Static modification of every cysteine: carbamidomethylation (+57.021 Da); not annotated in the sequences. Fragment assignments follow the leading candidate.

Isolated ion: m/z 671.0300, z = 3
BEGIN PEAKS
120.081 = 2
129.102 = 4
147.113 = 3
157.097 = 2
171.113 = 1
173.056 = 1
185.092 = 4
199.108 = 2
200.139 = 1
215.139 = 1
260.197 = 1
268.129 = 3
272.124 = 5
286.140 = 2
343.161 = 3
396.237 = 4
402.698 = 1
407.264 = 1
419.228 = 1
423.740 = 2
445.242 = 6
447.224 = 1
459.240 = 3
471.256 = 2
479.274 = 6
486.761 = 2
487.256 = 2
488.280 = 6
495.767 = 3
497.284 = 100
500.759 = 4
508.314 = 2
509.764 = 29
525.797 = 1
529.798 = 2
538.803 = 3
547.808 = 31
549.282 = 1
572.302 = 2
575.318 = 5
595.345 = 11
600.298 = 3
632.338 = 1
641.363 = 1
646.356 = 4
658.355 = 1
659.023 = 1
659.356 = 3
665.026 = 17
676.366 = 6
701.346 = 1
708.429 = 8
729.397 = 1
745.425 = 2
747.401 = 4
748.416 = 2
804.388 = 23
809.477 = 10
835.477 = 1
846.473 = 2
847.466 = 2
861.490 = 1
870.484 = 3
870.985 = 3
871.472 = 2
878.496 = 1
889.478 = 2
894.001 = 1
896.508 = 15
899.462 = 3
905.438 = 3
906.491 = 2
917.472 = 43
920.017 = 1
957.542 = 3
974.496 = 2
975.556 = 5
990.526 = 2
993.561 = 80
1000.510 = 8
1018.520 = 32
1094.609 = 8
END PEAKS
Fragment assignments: 147.113 = y1 +K, 260.197 = y2 +L, 407.264 = y3 +F, 508.314 = y4 +T, 595.345 = y5 +S, 708.429 = y6 +L, 809.477 = y7 +T, 896.508 = y8 +S, 993.561 = y9 +P, 497.284 = y9 2+, 1094.609 = y10 +T, 547.808 = y10 2+, 870.484 = y16 2+, 920.017 = y17 2+ +V, 173.056 = b2 +GD, 272.124 = b3 +V, 343.161 = b4 +A, 471.256 = b5 +K, 600.298 = b6 +E, 804.388 = b8 +FG, 402.698 = b8 2+, 917.472 = b9 +I, 459.240 = b9 2+, 1018.520 = b10 +T, 509.764 = b10 2+, 129.102 = y1-H2O, 396.237 = y7-H2O 2+, 878.496 = y8-H2O, 975.556 = y9-H2O, 488.280 = y9-H2O 2+, 538.803 = y10-H2O 2+, 899.462 = b9-H2O, 1000.510 = b10-H2O, 500.759 = b10-H2O 2+, 549.282 = b11-H2O 2+, 572.302 = a6, 889.478 = a9, 990.526 = a10, 665.026 = precursor-H2O 3+, 157.097 = internal PS-CO, 171.113 = internal VA, 185.092 = internal PS, 199.108 = internal TP, 200.139 = internal AK, 215.139 = internal IT, 286.140 = internal DVA, 419.228 = internal FGIT, 447.224 = internal EFGI, 120.081 = F immonium, 870.985 = y16 2+ isotope
Sequence: GDVAKEFGITPSTLSTFLK [very strong]
Theoretical neutral mass: 2010.0674 Da
Backbone bonds with an ion: 16 of 18
Observed mass: 2010.068 Da
Order not shown by the fragments: G1-D2, F7-G8

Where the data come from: Acquired with HCD fragmentation. Source: synthetic peptides.